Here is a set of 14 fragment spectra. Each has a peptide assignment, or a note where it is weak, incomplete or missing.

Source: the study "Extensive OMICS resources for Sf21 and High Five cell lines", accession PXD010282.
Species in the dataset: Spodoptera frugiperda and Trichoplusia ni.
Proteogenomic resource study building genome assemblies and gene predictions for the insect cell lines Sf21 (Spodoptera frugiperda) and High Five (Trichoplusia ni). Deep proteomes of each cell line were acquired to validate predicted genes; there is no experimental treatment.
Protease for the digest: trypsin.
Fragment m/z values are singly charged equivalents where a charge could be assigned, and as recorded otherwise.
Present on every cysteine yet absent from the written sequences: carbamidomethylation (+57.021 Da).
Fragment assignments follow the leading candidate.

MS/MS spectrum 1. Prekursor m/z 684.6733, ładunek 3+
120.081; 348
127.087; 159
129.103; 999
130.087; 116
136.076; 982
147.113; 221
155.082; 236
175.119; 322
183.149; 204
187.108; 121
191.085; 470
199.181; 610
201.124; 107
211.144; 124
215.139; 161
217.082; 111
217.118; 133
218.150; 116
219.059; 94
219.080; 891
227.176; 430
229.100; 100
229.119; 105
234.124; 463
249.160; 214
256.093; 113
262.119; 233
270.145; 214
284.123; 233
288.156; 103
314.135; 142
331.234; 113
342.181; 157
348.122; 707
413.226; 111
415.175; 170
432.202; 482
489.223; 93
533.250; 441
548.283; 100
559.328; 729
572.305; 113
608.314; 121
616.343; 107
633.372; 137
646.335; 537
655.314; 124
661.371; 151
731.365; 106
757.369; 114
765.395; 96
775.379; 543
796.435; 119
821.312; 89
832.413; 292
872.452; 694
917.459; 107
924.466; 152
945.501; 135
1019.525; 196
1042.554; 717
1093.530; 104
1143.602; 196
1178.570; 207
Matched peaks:
y6+: 775.379
y5+: 646.335
y3+: 432.202
a2+: 234.124
y4+: 533.250
imm. F: 120.081
y1+: 175.119
b2+: 262.119
b11+: 1178.570
y3-NH3+: 415.175
y6-H2O+: 757.369
Candidate: NFSGLKN[+0.9840]TVTDVEITPCR
Estimated probability: 65%
Alternatives: N[+0.9840]FSGLKNTVTDVEITPCR - 10%; another sequence or form - 25%
The site of the modification is ambiguous.

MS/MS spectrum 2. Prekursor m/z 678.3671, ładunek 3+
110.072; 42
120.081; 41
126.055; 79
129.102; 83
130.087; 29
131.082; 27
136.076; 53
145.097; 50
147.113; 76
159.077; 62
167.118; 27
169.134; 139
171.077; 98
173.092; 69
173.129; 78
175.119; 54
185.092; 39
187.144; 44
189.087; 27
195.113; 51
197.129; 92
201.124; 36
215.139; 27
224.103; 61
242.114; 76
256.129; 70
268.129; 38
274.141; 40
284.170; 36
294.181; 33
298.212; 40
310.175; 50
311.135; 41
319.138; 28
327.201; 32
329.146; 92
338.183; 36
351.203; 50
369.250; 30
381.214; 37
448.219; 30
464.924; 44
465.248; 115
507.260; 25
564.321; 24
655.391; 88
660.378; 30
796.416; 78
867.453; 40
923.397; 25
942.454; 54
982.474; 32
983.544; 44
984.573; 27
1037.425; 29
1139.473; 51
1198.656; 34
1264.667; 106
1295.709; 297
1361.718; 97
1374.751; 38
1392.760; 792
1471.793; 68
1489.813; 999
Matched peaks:
y15+: 1489.813
y14+: 1392.760
y13+: 1295.709
internal PV-CO: 169.134
internal ST-H2O: 171.077
b4-H2O+: 329.146
internal PV: 197.129
y6+: 655.391
y1-H2O+: 129.102
y1+: 147.113
b3-H2O+: 242.114
internal PGT: 256.129
y15-H2O+: 1471.793
b2+: 159.077
internal PP: 195.113
internal TL-CO: 187.144
internal SP: 185.092
y14-H2O+: 1374.751
internal SPVP: 381.214
y12+: 1198.656
internal PVP: 294.181
y1-NH3+: 130.087
internal ST: 189.087
a2+: 131.082
internal PP-CO: 167.118
internal TL: 215.139
internal PPPSQ: 507.260
Candidate: ASTSPVPPPSQGGTLPRPGTK at M+1
Estimated probability: 90%
Alternatives: n/a
Calculated monoisotopic mass: 2031.0749 Da; Cleavages seen: 7 of 20

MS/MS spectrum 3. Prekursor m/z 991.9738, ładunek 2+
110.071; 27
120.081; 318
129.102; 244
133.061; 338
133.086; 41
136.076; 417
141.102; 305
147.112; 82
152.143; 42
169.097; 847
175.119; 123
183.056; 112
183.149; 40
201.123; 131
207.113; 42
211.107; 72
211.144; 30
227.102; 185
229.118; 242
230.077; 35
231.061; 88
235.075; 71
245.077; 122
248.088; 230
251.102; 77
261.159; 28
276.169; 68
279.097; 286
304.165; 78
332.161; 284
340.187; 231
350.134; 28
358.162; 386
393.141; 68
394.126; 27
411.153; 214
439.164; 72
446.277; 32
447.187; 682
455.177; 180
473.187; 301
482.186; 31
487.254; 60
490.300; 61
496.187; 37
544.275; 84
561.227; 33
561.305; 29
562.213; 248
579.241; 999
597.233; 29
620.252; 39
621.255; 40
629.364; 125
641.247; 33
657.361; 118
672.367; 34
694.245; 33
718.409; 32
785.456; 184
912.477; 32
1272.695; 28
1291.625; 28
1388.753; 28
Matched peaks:
y5+: 579.241
internal PA: 169.097
internal PAYD: 447.187
imm. Y: 136.076
b3+: 358.162
y1+: 133.061
imm. F: 120.081
internal PA-CO: 141.102
b4+: 473.187
internal YD: 279.097
internal PAY: 332.161
y5-NH3+: 562.213
b2+: 229.118
internal PEL: 340.187
y2+: 248.088
y3+: 411.153
internal PE: 227.102
b4-H2O+: 455.177
a2+: 201.123
internal ED: 245.077
internal PELFGL: 657.361
y2-NH3+: 231.061
b9++: 544.275
internal YD-CO: 251.102
b2-H2O+: 211.107
internal FK: 276.169
y3-H2O+: 393.141
internal PELF: 487.254
internal LP-CO: 183.149
b5+: 620.252
y2-H2O+: 230.077
y5-H2O+: 561.227
y4+: 482.186
internal LP: 211.144
b11+: 1291.625
internal AYD: 350.134
internal LF: 261.159
y3-NH3+: 394.126
Candidate: [+27.9949]-SLEDFKPELFGLPAYDN
Estimated probability: 90%
Alternatives: n/a
Calculated monoisotopic mass: 1981.9309 Da; Cleavages seen: 11 of 16; Protein match: pseudouridine 5'-phosphatase (LOC118277998, A0A2H1WL50); Protein's organism: Spodoptera frugiperda

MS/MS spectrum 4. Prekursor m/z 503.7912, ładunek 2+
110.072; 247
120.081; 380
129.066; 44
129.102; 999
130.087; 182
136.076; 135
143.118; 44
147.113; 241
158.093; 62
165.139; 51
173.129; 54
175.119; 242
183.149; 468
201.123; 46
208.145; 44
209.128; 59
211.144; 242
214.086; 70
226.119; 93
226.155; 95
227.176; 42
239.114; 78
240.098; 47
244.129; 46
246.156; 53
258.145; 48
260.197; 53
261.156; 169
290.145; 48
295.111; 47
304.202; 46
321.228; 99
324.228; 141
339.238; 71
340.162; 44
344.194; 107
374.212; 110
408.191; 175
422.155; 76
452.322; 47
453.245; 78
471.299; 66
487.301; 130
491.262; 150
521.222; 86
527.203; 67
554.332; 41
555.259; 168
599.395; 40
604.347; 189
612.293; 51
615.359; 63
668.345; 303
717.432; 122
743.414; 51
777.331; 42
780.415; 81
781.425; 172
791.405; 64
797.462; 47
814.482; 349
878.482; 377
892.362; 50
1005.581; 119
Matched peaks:
y1-H2O+: 129.102
imm. F: 120.081
y7+: 878.482
y7-CH4SO+: 814.482
y5+: 668.345
y1+: 147.113
y5-CH4SO+: 604.347
y1-NH3+: 130.087
y3+: 408.191
y6+: 781.425
y2+: 261.156
y4+: 555.259
y4-CH4SO+: 491.262
internal PIL: 324.228
y6-CH4SO+: 717.432
y3-CH4SO+: 344.194
b3-H2O+: 321.228
b2+: 226.155
b3+: 339.238
internal PILF: 471.299
b2-NH3+: 209.128
b4+: 452.322
y2-NH3+: 244.129
b2-H2O+: 208.145
b5+: 599.395
Candidate: KPILFM[+15.9949]NK
Estimated probability: 99%
Alternatives: n/a
Calculated monoisotopic mass: 1005.5681 Da; Cleavages seen: 7 of 7; Cleavage: one end was not made by the enzyme

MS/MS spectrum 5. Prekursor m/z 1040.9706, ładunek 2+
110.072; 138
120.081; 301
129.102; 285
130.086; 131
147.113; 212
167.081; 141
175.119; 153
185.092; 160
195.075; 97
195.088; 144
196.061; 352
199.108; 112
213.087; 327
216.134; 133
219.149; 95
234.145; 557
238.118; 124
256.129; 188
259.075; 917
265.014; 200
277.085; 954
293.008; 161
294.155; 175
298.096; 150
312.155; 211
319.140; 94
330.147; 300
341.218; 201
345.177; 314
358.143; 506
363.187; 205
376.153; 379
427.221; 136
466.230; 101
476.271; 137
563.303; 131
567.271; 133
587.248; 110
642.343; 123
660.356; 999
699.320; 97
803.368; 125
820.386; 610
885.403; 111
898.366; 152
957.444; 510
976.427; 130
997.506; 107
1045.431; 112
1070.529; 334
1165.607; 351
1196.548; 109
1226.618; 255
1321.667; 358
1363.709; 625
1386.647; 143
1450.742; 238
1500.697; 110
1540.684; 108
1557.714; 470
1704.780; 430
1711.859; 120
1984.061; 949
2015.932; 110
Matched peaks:
y6+: 660.356
b2+: 277.085
b2-H2O+: 259.075
y7+: 820.386
y2+: 234.145
y8+: 957.444
b3-H2O+: 358.143
y14+: 1557.714
y15+: 1704.780
b3+: 376.153
y9+: 1070.529
b2-CH4SO+: 213.087
y3-H2O+: 345.177
imm. F: 120.081
y1-H2O+: 129.102
y11+: 1226.618
y1+: 147.113
b3-CH4SO+: 312.155
y3+: 363.187
internal PS: 185.092
internal HC: 298.096
y12+: 1386.647
internal PS-H2O: 167.081
imm. H: 110.072
y4+: 476.271
internal PSLE: 427.221
y2-H2O+: 216.134
y5+: 563.303
y1-NH3+: 130.086
y7-NH3+: 803.368
y6-H2O+: 642.343
y13+: 1500.697
b11-CH4SO+: 1196.548
y14-NH3+: 1540.684
internal FGN: 319.140
Candidate: EM[+15.9949]VFGNCGVLHCPSLESK at M+1
Estimated probability: 99%
Alternatives: n/a
Calculated monoisotopic mass: 2078.9224 Da; Cleavages seen: 15 of 17

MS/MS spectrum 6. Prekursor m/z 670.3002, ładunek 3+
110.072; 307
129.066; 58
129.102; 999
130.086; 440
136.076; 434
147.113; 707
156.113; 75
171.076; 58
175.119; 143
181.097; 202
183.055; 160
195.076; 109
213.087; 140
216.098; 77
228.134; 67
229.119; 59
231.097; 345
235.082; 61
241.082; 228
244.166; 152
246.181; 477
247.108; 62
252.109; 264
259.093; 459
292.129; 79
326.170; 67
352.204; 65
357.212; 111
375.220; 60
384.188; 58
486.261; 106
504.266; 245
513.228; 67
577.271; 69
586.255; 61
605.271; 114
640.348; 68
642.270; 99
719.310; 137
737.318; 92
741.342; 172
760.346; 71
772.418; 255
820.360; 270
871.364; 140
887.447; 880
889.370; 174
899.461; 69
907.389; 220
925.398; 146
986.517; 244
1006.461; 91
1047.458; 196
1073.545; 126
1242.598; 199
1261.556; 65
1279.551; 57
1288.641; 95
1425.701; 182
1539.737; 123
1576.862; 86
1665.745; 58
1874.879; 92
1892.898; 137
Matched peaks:
y1-H2O+: 129.102
y8-H3PO4+: 887.447
y1+: 147.113
y2+: 246.181
b2+: 259.093
y1-NH3+: 130.086
a2+: 231.097
imm. H: 110.072
b7-H2O+: 820.360
internal NH: 252.109
y7-H3PO4+: 772.418
y4+: 504.266
y9-H3PO4+: 986.517
b2-H2O+: 241.082
b8-H2O+: 907.389
y13-H3PO4+: 1425.701
b8+: 925.398
b6-H2O+: 719.310
y10-H3PO4+: 1073.545
y14-H3PO4+: 1539.737
b5-H2O+: 605.271
y3-H2O+: 357.212
y4-H2O+: 486.261
y12-H3PO4+: 1288.641
b6+: 737.318
b9-H2O+: 1006.461
internal NT: 216.098
y10-H2O++: 577.271
internal IN: 228.134
y6++: 352.204
y10++: 586.255
y3+: 375.220
internal EV: 229.119
b15-H3PO4+: 1665.745
b12-H3PO4+: 1279.551
Candidate: EEINHNTSVDS[+79.9663]AKEEVK
Estimated probability: 98%
Alternatives: n/a
Calculated monoisotopic mass: 2007.8786 Da; Cleavages seen: 9 of 16

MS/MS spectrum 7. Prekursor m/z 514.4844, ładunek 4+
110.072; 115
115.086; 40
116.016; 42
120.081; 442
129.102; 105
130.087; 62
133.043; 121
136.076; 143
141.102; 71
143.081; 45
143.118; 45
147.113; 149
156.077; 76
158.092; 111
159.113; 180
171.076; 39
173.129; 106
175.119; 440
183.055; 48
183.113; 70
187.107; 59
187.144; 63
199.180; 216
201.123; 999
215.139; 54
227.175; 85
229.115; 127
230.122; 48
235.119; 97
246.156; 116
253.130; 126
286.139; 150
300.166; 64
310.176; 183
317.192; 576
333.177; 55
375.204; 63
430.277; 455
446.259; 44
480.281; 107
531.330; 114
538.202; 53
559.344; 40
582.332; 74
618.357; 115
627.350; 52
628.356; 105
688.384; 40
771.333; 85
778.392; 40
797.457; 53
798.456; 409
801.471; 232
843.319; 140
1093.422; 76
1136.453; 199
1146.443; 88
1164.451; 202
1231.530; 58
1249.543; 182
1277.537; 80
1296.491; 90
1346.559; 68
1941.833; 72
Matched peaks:
b2+: 201.123
y3+: 317.192
y4+: 430.277
imm. F: 120.081
y1+: 175.119
b10+: 1164.451
a10+: 1136.453
a11+: 1249.543
internal SV-CO: 159.113
imm. Y: 136.076
b7+: 843.319
imm. C(cam): 133.043
y2+: 246.156
y6+: 618.357
y5+: 531.330
y1-NH3+: 158.092
a2+: 173.129
b10-H2O+: 1146.443
b11+: 1277.537
b9+: 1093.422
y17+: 1941.833
b2-H2O+: 183.113
y3-NH3+: 300.166
internal TL-CO: 187.144
internal SV: 187.107
internal TL: 215.139
internal AA: 143.081
y7+: 778.392
internal AA-CO: 115.086
Candidate: LSVDQFDYSALCSTLAAR with a calcium ion in place of two protons (+37.947 Da) (unlocalised)
Estimated probability: 90%
Alternatives: n/a

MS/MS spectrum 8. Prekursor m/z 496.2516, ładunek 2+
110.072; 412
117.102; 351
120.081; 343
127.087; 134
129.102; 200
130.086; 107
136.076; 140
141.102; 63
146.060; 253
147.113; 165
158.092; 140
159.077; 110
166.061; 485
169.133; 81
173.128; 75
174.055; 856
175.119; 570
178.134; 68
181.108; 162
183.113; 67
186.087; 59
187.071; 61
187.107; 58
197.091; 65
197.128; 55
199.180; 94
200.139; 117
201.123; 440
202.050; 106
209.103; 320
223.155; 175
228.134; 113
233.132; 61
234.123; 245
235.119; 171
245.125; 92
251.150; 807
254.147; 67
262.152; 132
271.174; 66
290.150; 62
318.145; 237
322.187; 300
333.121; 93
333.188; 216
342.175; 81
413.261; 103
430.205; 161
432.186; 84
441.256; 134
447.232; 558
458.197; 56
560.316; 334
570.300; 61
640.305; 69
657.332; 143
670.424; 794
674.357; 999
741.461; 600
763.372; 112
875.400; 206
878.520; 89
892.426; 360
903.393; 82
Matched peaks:
y6+: 674.357
y1+: 175.119
y4+: 447.232
y7+: 892.426
y5+: 560.316
b2+: 318.145
y3+: 333.188
y7-NH3+: 875.400
y4-NH3+: 430.205
y6-NH3+: 657.332
y1-NH3+: 158.092
y2+: 262.152
y2-NH3+: 245.125
b3+: 432.186
internal NIN: 342.175
a2+: 290.150
Candidate: VW[+31.9898]NINASR
Estimated probability: 90%
Alternatives: n/a
Calculated monoisotopic mass: 990.4883 Da; Cleavages seen: 7 of 7

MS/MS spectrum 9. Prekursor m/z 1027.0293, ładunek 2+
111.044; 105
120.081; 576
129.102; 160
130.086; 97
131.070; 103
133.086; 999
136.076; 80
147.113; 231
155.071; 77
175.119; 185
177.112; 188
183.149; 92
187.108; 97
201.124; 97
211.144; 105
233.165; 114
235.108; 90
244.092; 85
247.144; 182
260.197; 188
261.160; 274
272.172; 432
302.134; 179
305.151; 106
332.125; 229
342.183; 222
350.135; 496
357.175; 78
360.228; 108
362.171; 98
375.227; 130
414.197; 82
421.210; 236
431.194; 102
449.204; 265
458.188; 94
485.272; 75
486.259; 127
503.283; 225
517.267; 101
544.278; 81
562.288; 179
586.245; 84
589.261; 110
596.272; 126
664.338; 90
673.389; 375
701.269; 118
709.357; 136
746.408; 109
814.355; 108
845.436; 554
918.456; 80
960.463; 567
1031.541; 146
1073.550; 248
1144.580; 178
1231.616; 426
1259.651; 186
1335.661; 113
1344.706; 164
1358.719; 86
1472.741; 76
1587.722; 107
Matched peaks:
imm. F: 120.081
y9+: 960.463
y8+: 845.436
b3+: 350.135
y12+: 1231.616
y6+: 673.389
internal FL: 261.160
b4+: 449.204
y10+: 1073.550
a4+: 421.210
y1+: 147.113
b3-H2O+: 332.125
y4+: 503.283
y2+: 260.197
internal VF: 247.144
internal SDV: 302.134
y11+: 1144.580
y13+: 1344.706
y1-H2O+: 129.102
b6+: 709.357
y3+: 375.227
y4-NH3+: 486.259
b5+: 596.272
internal FL-CO: 233.165
internal VFL: 360.228
b4-H2O+: 431.194
internal DVF: 362.171
internal IS: 201.124
y1-NH3+: 130.086
y13-NH3++: 664.338
b2+: 235.108
internal QD: 244.092
internal DGIQ: 414.197
internal IQD: 357.175
y4-H2O+: 485.272
Candidate: FSDVFLISALN[+0.9840]GDGIQDIK
Estimated probability: 99%
Alternatives: n/a
Calculated monoisotopic mass: 2052.0415 Da; Cleavages seen: 15 of 18

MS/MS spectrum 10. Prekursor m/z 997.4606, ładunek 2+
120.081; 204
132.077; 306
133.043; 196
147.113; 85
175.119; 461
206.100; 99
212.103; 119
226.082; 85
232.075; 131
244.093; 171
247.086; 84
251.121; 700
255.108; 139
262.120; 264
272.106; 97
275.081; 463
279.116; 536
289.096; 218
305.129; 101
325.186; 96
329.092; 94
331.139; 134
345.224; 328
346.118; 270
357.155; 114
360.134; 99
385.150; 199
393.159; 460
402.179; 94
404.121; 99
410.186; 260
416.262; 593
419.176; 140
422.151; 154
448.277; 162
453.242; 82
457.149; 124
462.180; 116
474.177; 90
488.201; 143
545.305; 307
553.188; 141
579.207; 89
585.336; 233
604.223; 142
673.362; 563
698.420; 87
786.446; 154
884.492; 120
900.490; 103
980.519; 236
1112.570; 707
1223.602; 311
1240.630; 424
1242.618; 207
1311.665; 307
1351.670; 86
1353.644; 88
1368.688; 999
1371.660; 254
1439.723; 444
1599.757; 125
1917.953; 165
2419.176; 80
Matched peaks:
y11+: 1371.660
y5+: 585.336
y10+: 1242.618
imm. C(cam): 133.043
b3-H2O+: 244.093
y4+: 448.277
y7+: 884.492
b4-H2O+: 404.121
y11-H2O+: 1353.644
y6+: 698.420
y1+: 147.113
Candidate: SSSCTVEDQDWLHSTLK at M+1
Estimated probability: 90%
Alternatives: n/a
Calculated monoisotopic mass: 1991.8895 Da; Cleavages seen: 7 of 16; Protein match: ATP-dependent RNA helicase (LOC118276904, A0A9R0ERK2); Protein's organism: Spodoptera frugiperda

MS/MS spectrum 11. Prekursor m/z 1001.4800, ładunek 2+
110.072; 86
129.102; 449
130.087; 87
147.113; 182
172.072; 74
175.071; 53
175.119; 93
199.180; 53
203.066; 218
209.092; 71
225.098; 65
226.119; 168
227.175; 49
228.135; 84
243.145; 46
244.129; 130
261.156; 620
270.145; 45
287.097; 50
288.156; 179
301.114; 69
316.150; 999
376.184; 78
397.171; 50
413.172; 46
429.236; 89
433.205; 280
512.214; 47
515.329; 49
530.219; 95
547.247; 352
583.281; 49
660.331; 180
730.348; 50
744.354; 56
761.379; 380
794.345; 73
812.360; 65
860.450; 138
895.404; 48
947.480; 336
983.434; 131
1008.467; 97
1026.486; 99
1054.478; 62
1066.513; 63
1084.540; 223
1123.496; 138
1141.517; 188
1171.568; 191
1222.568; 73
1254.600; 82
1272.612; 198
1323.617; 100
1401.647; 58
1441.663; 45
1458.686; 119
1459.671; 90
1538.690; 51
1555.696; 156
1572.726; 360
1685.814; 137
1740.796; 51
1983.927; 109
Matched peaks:
b3+: 316.150
y2+: 261.156
y1-H2O+: 129.102
y7+: 761.379
y15+: 1572.726
y5+: 547.247
y9+: 947.480
y4+: 433.205
y10+: 1084.540
b2+: 203.066
y12+: 1272.612
y11+: 1171.568
b11+: 1141.517
y1+: 147.113
y6+: 660.331
a3+: 288.156
y15-NH3+: 1555.696
y8+: 860.450
b11-H2O+: 1123.496
y16+: 1685.814
y2-NH3+: 244.129
y14+: 1458.686
b13-H2O+: 1323.617
a10+: 1026.486
y5-NH3+: 530.219
b4+: 429.236
y1-NH3+: 130.087
imm. H: 110.072
internal LN: 228.135
y12-H2O+: 1254.600
y3+: 376.184
internal NG: 172.072
b12-H2O+: 1222.568
internal NGE: 301.114
internal SH: 225.098
b10+: 1054.478
y13+: 1401.647
y7-NH3+: 744.354
internal IL-CO: 199.180
a2+: 175.071
b17+: 1740.796
internal NGD: 287.097
b6-NH3+: 583.281
internal IL: 227.175
y2-H2O+: 243.145
y14-NH3+: 1441.663
Candidate: SDILNGETSHSVTLNGDNK at M+1
Estimated probability: 99%
Alternatives: n/a
Calculated monoisotopic mass: 1999.9447 Da; Cleavages seen: 17 of 18; Protein match: Gem-associated protein 5 (LOC118263628, A0A9R0EAD6); Protein's organism: Spodoptera frugiperda

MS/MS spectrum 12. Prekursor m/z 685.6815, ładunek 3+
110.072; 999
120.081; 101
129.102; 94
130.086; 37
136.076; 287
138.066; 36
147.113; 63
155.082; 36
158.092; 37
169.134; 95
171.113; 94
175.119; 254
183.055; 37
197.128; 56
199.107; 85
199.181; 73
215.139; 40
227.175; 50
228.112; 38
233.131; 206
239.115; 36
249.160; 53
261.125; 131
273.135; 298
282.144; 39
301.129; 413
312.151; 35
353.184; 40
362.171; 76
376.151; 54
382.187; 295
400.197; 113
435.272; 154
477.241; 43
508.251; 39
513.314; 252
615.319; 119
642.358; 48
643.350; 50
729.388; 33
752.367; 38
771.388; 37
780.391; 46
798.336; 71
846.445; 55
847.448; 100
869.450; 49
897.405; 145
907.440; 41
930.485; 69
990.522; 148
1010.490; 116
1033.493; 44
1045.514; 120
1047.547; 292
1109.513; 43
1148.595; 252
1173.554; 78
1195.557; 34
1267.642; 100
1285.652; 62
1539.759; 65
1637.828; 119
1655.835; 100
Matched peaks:
imm. H: 110.072
b2+: 301.129
a2+: 273.135
b3-H2O+: 382.187
y9+: 1047.547
imm. Y: 136.076
y1+: 175.119
y10+: 1148.595
y3+: 435.272
y8+: 990.522
y15-H2O+: 1637.828
b3+: 400.197
imm. F: 120.081
y15+: 1655.835
y11-H2O+: 1267.642
internal VP-CO: 169.134
internal PT-CO: 171.113
internal PT: 199.107
y11+: 1285.652
internal VP: 197.128
y16-NH3++: 869.450
y6+: 780.391
b8+: 907.440
internal LT: 215.139
internal PTTAH: 508.251
b7-H2O+: 752.367
y1-NH3+: 158.092
y14-NH3++: 771.388
internal HT: 239.115
internal GP: 155.082
Candidate: HYVPTTAHTGPLTEDFLR
Estimated probability: 99%
Alternatives: n/a
Calculated monoisotopic mass: 2054.0221 Da; Cleavages seen: 9 of 17; Protein match: E1 ubiquitin-activating enzyme (LOC118269427, A0A2H1X2R9); Protein's organism: Spodoptera frugiperda; Cleavage: one end was not made by the enzyme

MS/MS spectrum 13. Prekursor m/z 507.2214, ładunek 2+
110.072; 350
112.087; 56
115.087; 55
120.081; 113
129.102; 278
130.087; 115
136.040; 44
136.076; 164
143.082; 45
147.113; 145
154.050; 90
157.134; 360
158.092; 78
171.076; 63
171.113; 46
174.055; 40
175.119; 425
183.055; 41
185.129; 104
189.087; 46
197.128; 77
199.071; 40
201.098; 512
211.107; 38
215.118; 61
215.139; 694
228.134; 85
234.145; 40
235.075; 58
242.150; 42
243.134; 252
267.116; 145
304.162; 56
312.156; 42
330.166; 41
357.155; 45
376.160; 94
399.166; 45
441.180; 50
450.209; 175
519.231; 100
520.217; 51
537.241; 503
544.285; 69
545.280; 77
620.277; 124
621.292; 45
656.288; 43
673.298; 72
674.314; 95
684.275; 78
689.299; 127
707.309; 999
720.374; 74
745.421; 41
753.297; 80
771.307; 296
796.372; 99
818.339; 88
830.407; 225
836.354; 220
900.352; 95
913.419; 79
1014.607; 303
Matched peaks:
y6-CH4SO+: 707.309
a2+: 215.139
y4+: 537.241
y1+: 175.119
y6+: 771.307
b2+: 243.134
y7-CH4SO+: 836.354
y3+: 450.209
y5-CH4SO+: 620.277
y4-H2O+: 519.231
y7+: 900.352
y2-NH3+: 376.160
y6-H2O+: 753.297
y5+: 684.275
y1-NH3+: 158.092
imm. R-NH3: 112.087
y4-NH3+: 520.217
b3-H2O+: 312.156
b3+: 330.166
Candidate: LESM[+15.9949]SGW[+31.9898]R
Estimated probability: 90%
Alternatives: n/a
Calculated monoisotopic mass: 1012.4284 Da; Cleavages seen: 6 of 7

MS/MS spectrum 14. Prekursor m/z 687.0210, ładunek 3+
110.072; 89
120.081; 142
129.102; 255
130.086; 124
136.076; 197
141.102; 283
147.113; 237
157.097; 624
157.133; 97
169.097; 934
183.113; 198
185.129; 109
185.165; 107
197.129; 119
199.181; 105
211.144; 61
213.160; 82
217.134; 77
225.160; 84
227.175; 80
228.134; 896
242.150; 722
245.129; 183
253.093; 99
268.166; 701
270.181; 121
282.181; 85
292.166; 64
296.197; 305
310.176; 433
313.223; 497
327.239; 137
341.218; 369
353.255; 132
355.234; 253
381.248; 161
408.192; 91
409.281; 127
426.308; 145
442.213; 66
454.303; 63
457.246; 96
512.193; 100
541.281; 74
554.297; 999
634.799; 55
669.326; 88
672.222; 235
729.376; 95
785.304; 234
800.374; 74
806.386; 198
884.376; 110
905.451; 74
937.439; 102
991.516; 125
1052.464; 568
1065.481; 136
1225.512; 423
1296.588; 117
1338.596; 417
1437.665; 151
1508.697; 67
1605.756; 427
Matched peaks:
y4+: 554.297
internal PA: 169.097
b3+: 228.134
internal GAL: 242.150
internal PAV: 268.166
b2+: 157.097
a4+: 313.223
y2+: 310.176
y13+: 1605.756
y9+: 1225.512
y10+: 1338.596
b4+: 341.218
internal PA-CO: 141.102
a2+: 129.102
internal GALL: 355.234
y1+: 147.113
y6+: 806.386
imm. Y: 136.076
internal PF: 245.129
internal LPAV: 381.248
y11+: 1437.665
a5+: 426.308
imm. F: 120.081
y8+: 1065.481
y1-NH3+: 130.086
internal AL: 185.129
internal VL-CO: 185.165
internal LL-CO: 199.181
internal CVHD: 512.193
internal HD: 253.093
internal AL-CO: 157.133
y3+: 457.246
internal PFY: 408.192
imm. H: 110.072
y5+: 669.326
internal LPA: 282.181
internal VL: 213.160
internal LL: 227.175
internal PF-CO: 217.134
y7+: 905.451
internal PAVLC: 541.281
y12+: 1508.697
y2-H2O+: 292.166
b5+: 454.303
internal LP: 211.144
Candidate: VGALLPAVLCCVHDPFYK
Estimated probability: 99%
Alternatives: n/a
Calculated monoisotopic mass: 2058.0431 Da; Cleavages seen: 16 of 17; Protein match: Cullin-associated NEDD8-dissociated protein 1 (LOC118274220, A0A2H1WDM1); Protein's organism: Spodoptera frugiperda; Cleavage: one end was not made by the enzyme